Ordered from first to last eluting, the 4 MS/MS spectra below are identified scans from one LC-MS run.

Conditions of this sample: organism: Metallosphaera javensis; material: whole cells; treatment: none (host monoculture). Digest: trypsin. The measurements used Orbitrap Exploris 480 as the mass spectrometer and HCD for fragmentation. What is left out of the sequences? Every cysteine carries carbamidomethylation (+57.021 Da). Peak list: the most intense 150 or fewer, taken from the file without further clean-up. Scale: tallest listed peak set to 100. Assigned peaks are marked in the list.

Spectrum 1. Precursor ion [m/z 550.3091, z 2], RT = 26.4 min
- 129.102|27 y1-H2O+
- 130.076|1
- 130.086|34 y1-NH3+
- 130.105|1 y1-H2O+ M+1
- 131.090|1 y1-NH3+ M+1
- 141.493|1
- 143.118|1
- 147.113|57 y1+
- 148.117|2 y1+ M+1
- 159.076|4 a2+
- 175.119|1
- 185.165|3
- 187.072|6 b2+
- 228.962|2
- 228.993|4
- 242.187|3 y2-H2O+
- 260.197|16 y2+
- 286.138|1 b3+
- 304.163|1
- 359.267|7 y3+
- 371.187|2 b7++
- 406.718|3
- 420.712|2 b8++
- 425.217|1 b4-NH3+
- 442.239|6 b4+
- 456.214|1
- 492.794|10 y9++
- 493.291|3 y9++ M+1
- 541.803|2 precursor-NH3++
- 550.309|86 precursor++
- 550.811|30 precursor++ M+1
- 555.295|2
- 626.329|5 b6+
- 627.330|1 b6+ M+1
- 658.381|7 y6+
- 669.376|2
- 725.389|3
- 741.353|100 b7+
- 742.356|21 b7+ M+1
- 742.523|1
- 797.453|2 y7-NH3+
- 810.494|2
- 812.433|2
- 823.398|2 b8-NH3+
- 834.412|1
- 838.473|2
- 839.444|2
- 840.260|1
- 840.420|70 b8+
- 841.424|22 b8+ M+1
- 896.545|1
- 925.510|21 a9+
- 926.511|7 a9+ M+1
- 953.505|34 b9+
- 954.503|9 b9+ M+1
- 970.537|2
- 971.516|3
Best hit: DAVRPSDVIK (0.99)
Error: +0.3 ppm | Backbone bonds with an ion: 8 of 9 | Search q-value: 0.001

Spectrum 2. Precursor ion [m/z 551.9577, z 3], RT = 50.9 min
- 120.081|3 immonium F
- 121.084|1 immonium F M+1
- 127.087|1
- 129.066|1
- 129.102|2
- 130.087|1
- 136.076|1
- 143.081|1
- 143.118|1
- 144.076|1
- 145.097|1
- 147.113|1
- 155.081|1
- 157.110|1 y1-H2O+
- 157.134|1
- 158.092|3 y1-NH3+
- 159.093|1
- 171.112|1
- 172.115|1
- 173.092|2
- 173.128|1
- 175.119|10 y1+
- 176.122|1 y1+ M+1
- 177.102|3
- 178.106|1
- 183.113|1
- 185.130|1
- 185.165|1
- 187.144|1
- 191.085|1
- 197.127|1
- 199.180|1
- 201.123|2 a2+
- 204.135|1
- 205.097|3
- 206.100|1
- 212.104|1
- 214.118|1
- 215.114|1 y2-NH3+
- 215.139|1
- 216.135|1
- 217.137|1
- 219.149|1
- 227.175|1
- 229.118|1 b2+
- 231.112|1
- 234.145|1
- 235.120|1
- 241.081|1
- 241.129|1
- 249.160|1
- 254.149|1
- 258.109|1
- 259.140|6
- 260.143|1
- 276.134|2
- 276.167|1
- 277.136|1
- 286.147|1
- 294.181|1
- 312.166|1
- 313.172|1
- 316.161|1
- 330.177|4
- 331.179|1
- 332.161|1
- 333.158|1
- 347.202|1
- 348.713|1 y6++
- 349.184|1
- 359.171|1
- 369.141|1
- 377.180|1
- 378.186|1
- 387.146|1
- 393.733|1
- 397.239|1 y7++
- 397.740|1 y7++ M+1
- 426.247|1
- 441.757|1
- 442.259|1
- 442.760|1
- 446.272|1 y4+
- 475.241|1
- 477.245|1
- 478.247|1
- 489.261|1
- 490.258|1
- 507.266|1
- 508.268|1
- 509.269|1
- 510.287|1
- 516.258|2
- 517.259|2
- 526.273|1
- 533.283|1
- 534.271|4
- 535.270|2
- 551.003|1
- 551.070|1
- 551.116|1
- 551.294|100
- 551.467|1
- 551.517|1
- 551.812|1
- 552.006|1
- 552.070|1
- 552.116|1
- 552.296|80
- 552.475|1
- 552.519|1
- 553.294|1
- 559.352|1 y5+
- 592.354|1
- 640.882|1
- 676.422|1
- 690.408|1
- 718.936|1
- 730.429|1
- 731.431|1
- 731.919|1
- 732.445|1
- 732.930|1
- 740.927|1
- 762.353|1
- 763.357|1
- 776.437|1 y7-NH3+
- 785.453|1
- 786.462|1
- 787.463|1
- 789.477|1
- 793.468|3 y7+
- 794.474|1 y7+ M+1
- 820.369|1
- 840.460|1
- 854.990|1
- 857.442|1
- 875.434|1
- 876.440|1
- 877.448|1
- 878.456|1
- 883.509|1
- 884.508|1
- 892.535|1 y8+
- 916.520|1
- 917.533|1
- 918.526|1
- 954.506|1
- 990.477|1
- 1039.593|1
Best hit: VEEEQFVPHLTLGR (0.99)
Error: -0.6 ppm | Backbone bonds with an ion: 7 of 13 | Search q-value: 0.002

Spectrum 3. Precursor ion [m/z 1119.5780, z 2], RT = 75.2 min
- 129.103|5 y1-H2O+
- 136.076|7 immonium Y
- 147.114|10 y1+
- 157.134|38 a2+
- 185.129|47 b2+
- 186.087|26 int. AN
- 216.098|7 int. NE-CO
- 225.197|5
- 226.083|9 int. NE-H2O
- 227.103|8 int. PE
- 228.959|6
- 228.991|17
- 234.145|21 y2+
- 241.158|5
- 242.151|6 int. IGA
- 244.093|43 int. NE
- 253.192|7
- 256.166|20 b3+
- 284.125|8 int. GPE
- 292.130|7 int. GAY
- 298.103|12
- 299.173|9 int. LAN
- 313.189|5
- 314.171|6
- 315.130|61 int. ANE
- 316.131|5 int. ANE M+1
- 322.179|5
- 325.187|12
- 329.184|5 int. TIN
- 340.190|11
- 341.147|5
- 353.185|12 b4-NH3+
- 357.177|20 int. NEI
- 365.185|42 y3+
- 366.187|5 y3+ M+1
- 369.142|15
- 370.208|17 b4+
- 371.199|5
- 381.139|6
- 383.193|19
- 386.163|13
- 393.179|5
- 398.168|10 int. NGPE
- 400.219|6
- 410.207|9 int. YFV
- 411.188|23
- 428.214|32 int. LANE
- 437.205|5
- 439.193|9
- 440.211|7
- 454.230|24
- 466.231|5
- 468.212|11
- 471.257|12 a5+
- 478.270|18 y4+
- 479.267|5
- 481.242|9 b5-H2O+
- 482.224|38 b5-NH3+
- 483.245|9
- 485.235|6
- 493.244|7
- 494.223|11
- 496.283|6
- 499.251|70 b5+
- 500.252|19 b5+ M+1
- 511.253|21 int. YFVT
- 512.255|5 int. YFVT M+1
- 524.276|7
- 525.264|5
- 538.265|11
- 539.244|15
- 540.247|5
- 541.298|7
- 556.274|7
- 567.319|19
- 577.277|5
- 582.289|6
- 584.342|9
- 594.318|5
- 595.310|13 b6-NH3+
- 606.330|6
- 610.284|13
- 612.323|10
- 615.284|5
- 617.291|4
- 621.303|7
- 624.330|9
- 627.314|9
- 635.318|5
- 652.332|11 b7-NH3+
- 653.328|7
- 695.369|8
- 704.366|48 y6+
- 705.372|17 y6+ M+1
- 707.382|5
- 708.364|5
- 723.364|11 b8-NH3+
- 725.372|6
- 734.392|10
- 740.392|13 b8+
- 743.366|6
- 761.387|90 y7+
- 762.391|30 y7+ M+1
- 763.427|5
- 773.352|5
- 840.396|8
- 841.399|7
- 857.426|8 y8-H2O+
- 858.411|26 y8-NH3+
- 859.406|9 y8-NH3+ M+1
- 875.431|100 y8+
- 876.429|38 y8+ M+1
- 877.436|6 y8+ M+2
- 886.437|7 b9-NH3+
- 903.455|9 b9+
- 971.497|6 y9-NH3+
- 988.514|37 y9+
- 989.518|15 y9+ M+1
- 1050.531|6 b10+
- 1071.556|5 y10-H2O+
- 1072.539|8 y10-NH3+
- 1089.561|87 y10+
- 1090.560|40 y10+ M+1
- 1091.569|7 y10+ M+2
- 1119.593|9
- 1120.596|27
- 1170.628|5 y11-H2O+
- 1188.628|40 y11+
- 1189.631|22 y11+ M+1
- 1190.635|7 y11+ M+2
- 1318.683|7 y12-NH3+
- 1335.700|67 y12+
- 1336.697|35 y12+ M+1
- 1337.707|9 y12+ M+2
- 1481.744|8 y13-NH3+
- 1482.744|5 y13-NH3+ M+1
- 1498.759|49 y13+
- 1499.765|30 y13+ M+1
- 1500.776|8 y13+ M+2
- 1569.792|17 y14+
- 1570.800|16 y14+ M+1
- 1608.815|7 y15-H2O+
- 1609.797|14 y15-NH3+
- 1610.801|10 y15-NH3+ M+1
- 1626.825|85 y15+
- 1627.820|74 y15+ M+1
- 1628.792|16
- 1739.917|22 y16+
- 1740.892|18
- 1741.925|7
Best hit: ALANEIGAYFVTINGPEIMSK (0.99)
Error: +0.6 ppm | Backbone bonds with an ion: 18 of 20 | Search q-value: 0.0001

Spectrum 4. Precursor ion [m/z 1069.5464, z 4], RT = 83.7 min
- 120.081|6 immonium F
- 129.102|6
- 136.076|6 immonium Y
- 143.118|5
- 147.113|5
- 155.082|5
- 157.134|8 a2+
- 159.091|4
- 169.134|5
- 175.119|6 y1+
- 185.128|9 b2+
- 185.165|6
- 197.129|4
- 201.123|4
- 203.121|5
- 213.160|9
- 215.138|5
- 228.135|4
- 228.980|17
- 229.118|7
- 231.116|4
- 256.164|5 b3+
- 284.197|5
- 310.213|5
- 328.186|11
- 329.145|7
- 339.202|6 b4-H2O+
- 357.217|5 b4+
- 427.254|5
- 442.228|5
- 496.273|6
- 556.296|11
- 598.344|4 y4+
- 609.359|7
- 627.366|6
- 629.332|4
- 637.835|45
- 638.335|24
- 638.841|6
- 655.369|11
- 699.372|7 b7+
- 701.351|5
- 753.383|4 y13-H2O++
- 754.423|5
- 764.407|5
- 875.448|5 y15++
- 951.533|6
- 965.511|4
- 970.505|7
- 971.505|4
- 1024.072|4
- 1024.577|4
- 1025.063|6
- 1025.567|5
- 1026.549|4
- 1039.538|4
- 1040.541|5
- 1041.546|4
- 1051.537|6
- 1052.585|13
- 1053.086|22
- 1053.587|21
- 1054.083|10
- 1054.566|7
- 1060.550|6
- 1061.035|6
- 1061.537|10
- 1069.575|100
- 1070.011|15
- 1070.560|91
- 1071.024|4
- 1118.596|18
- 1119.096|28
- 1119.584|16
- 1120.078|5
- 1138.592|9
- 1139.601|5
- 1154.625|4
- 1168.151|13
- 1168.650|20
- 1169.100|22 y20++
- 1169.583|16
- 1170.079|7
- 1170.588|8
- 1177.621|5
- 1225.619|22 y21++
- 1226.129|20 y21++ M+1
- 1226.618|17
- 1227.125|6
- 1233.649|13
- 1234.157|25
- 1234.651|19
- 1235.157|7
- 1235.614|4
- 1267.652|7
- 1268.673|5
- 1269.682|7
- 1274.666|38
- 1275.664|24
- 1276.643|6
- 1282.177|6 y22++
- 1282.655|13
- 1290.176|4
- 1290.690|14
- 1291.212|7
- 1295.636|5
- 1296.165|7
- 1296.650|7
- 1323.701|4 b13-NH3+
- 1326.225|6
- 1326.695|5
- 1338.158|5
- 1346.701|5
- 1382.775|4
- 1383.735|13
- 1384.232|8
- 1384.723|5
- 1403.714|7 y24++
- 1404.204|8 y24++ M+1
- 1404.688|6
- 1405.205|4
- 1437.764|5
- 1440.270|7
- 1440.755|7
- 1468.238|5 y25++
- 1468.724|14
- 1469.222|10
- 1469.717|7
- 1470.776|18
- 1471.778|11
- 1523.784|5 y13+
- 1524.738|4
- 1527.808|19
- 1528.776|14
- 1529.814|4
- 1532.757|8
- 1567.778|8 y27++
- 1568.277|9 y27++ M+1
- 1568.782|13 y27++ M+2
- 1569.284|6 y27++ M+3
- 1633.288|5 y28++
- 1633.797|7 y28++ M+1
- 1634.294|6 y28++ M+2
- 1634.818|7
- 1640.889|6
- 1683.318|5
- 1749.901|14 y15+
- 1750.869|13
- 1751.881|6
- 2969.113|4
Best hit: ALATLNDVIVMAQEDQILTTTFHPELSGTTSIHEYFLR (0.90)
Error: -0.1 ppm | Backbone bonds with an ion: 15 of 37 | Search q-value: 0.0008